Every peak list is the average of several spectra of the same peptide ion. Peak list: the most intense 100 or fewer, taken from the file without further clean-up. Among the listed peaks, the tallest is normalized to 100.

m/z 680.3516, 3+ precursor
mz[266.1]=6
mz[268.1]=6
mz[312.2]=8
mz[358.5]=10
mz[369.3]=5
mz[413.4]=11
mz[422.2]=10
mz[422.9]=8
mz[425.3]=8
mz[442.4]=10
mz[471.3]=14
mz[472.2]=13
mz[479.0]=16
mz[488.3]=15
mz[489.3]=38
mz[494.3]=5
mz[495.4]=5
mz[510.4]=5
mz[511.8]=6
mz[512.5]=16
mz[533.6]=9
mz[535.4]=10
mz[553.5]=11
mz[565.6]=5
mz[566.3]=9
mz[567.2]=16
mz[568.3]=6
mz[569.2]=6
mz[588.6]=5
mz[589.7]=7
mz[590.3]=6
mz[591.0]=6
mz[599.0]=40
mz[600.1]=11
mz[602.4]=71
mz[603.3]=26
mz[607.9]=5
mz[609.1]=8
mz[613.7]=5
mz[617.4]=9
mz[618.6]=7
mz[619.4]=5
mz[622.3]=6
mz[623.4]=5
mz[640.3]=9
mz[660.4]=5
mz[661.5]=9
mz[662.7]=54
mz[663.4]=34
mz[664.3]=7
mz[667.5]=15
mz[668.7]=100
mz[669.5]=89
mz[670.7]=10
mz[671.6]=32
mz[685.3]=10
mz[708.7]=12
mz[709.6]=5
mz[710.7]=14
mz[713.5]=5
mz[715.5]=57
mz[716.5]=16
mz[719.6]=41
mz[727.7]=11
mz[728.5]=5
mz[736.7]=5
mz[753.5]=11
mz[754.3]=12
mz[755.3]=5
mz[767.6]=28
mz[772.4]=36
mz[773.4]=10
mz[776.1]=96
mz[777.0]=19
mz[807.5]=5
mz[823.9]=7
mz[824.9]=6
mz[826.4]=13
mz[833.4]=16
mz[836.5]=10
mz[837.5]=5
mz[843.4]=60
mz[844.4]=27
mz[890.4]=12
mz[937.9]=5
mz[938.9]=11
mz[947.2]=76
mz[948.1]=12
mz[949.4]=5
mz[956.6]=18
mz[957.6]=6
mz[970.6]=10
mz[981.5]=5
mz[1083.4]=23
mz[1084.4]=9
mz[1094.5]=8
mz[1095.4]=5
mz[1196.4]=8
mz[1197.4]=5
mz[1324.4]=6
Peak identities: {"358.5": "y6^2", "422.2": "y7^2", "471.3": "b5-18 or y4-17", "479.0": "y8^2", "488.3": "y4", "489.3": "b5", "533.6": "b11-18^2", "535.4": "y9^2", "569.2": "b6-17", "599.0": "b12^2", "602.4": "y5", "603.3": "y5+i", "662.7": "b13^2", "685.3": "b7", "710.7": "b14-18^2", "715.5": "y6", "716.5": "y6+i", "719.6": "b14^2", "727.7": "y13^2", "754.3": "b8-18", "772.4": "b8", "773.4": "b8+i", "776.1": "y14^2", "826.4": "y7-17", "833.4": "b16^2 or y15^2", "843.4": "y7", "844.4": "y7+i", "890.4": "b17^2 or y16^2", "947.2": "b18^2", "956.6": "y8", "957.6": "y8+i", "970.6": "b10", "1083.4": "b11", "1084.4": "b11+i"}
Best hit: GDSDNPVSPTLIQLNNNLK (99%)
Formula: C86H143N25O32
Explained intensity: 54%
Backbone bonds with an ion: 11 of 18
From protein: Dipeptidyl aminopeptidase 1 (DPAP1, Q8IIJ9)
Location: 318-336
Order not fixed by the main ion series: G1-N5, P9-T10, N16-L18

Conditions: The sample analysed here came from Plasmodium falciparum. Which fragmentation method? CID. Low-resolution MS/MS; allow 0.5 m/z on fragment masses.